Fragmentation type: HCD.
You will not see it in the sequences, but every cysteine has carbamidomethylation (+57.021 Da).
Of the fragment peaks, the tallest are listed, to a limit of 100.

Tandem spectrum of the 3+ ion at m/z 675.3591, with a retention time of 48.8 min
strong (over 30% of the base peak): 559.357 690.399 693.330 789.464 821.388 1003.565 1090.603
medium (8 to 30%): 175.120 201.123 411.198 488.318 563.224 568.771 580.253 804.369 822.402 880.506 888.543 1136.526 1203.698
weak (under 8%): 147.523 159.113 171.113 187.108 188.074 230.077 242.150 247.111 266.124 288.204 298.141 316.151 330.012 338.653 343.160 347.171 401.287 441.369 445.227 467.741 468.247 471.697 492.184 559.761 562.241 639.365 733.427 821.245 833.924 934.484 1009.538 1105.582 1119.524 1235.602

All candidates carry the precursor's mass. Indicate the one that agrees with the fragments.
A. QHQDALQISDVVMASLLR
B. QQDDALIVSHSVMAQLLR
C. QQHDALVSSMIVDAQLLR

It is A, QHQDALQISDVVMASLLR. Matched b and y ions stand at 22 for A, 3 for B and 6 for C.

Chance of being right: 99%
Fragment annotation: 175.12 (y1), 288.20 (y2), 401.29 (y3), 488.32 (y4), 559.36 (y5), 690.40 (y6), 789.46 (y7), 888.54 (y8), 1003.57 (y9), 1090.60 (y10), 1203.70 (y11), 266.12 (b2), 580.25 (b5), 693.33 (b6), 347.17 (b6^2), 821.39 (b7), 411.20 (b7^2), 934.48 (b8), 467.74 (b8^2), 1136.53 (b10), 568.77 (b10^2), 1235.60 (b11), 492.18 (b4-NH3), 562.24 (b5-H2O), 563.22 (b5-NH3), 338.65 (b6-NH3^2), 804.37 (b7-NH3), 1119.52 (b10-NH3), 559.76 (b10-H2O^2), 201.12 (internal IS), 242.15 (internal LQ), 298.14 (internal ISD-H2O), 316.15 (internal ISD)